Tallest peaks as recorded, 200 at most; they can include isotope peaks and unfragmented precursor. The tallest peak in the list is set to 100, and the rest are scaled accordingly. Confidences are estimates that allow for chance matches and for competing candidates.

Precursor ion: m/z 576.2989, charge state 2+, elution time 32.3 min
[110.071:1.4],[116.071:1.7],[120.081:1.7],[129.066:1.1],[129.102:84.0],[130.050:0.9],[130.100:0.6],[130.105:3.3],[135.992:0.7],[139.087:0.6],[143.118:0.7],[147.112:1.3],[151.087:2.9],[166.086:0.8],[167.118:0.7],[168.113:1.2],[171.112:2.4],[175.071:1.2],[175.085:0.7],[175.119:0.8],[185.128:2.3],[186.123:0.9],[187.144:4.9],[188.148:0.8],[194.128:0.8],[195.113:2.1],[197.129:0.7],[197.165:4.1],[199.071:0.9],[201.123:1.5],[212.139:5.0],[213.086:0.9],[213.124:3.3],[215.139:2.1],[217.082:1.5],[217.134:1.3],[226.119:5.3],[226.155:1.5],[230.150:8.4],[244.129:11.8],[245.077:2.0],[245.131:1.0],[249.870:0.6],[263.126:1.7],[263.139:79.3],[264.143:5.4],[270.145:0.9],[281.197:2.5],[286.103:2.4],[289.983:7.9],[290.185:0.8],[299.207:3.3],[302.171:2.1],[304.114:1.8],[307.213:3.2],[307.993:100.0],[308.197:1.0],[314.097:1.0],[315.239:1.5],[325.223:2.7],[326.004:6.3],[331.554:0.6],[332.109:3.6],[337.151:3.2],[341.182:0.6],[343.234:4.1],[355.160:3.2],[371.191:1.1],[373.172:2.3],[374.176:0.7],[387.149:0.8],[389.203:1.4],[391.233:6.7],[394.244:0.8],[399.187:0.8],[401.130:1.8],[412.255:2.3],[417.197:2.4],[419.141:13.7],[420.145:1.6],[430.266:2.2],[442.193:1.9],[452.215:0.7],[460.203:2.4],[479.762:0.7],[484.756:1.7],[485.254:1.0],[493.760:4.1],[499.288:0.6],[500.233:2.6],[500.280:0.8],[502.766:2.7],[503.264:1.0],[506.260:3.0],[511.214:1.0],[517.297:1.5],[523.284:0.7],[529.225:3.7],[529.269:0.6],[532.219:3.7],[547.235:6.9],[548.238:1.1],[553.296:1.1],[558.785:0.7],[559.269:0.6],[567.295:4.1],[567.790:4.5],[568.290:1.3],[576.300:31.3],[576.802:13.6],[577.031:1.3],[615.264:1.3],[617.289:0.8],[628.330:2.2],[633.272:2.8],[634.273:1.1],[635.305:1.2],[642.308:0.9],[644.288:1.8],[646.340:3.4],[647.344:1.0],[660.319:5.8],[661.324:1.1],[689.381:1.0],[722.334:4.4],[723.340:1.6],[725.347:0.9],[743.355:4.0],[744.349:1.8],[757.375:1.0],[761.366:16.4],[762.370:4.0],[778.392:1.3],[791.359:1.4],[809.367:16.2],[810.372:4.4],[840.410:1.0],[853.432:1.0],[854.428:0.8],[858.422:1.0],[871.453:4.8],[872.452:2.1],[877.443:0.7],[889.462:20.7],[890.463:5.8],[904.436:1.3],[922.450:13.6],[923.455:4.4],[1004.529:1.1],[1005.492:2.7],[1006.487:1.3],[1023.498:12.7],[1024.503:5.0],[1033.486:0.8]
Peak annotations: 263.139 [y2], 576.300 [precursor^2], 889.462 [b8], 761.366 [b7], 809.367 [y7], 419.141 [SSED internal], 922.450 [y8], 576.802 [precursor^2 M+1], 1023.498 [y9], 244.129 [DK internal], 230.150 [b2], 391.233 [y3], 890.463 [b8 M+1], 264.143 [y2 M+1], 212.139 [b2-H2O], 1024.503 [y9 M+1], 187.144 [TI-CO internal], 871.453 [b8-H2O], 567.790 [precursor-NH3^2], 923.455 [y8 M+1], 810.372 [y7 M+1], 722.334 [y6], 567.295 [precursor-H2O^2], 493.760 [b9^2], 343.234 [b3], 743.355 [b7-H2O], 762.370 [b7 M+1], 332.109 [SED internal], 646.340 [b6], 213.124 [b2-NH3], 355.160 [EDK-H2O internal], 506.260 [y4], 1005.492 [y9-H2O], 325.223 [b3-H2O], 460.203 [SEDK internal], 286.103 [SSE-H2O internal], 417.197 [ISSE internal], 373.172 [EDK internal], 412.255 [b4-H2O], 628.330 [b6-H2O], 430.266 [b4], 215.139 [TI internal], 872.452 [b8-H2O M+1], 302.171 [TIS internal], 245.077 [ED internal], 304.114 [SSE internal], 484.756 [b9-H2O^2], 120.081 [immonium F], 723.340 [y6 M+1], 420.145 [SSED internal M+1], 315.239 [a3], 217.082 [SE internal], 517.297 [b5], 201.123 [IS internal], 226.155 [KP internal], 791.359 [y7-H2O], 389.203 [TISS internal], 904.436 [y8-H2O], 568.290 [precursor-NH3^2 M+1], 1006.487 [y9-H2O M+1], 635.305 [y5], 175.071 [SS internal], 485.254 [b9-H2O^2 M+1], 647.344 [b6 M+1], 245.131 [DK internal M+1], 314.097 [SED-H2O internal], 199.071 [SE-H2O internal], 188.148 [TI-CO internal M+1], 617.289 [y5-H2O], 166.086 [y1], 197.129 [TI-H2O internal], 374.176 [EDK internal M+1], 499.288 [b5-H2O], 341.182 [DKP internal]
Rank 1: KTISSEDKPF
ID confidence: 99%
Modified residues: none; Formula: C51H82N12O18; Calculated monoisotopic mass: 1150.5870 Da; Precursor mass error: -3.3 ppm; Explained intensity: 55%; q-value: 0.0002; Neutral mass: 1150.583 Da; Cleavage: one end was not made by the enzyme; Order taken from the database: none

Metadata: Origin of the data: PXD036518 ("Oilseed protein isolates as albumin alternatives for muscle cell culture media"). Sample details: organism: Glycine max; material: soybean protein isolate; extract: alkaline extraction, acid precipitation, soluble at pH 7.2, ultrafiltration 3 kDa. Protease: trypsin. Fragmentation was carried out by HCD, with Orbitrap Exploris 480 as the instrument.